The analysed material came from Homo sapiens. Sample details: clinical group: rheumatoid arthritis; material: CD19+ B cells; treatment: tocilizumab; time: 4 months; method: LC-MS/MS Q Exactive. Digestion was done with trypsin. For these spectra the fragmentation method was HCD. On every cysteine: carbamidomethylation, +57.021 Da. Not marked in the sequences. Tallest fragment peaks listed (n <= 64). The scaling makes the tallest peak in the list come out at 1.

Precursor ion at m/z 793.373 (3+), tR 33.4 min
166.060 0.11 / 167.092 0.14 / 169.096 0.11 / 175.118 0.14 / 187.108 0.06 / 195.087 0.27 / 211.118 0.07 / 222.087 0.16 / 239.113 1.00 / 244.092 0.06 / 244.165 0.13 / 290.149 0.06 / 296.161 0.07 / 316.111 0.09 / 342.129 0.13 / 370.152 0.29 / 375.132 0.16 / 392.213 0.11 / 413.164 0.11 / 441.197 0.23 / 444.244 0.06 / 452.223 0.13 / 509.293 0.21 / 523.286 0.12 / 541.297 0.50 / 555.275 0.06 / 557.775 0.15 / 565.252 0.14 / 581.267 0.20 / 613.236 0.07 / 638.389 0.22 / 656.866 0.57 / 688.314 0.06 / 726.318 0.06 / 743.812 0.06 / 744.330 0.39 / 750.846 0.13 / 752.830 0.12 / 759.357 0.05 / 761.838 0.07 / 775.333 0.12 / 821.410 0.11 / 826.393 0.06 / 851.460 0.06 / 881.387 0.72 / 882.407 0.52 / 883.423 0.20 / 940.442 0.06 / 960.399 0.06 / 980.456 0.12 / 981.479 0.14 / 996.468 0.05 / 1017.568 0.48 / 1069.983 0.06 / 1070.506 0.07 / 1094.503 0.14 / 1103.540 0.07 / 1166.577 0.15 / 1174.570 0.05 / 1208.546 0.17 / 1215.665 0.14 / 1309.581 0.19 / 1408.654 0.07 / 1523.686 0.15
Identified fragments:
- 175.118: y(1)
- 211.118: a(2)
- 239.113: b(2)
- 244.092: int QD
- 370.152: b(3)
- 375.132: int MQD
- 441.197: y(6)(2+)
- 444.244: int KDVT
- 452.223: y(3)
- 581.267: y(4)
- 613.236: b(5)
- 726.318: b(6)
- 744.330: y(5)
- 759.357: y(18)(3+)
- 826.393: y(13)(2+)
- 881.387: y(6)
- 940.442: y(15)(2+)
- 980.456: y(7)
- 1069.983: y(17)(2+)
- 1094.503: y(8)
- 1208.546: y(9)
- 1309.581: y(10)
- 1408.654: y(11)
- 1523.686: y(12)
Candidates, best first:
1. THMQDLKDVTNNVHYENYR isolated at M+1 (0.90)
Mods: none
Intensity explained: 43%
Bond coverage: 17 of 18
Protein's organism: Homo sapiens
Precursor neutral mass: 2377.097 Da (M+1 peak)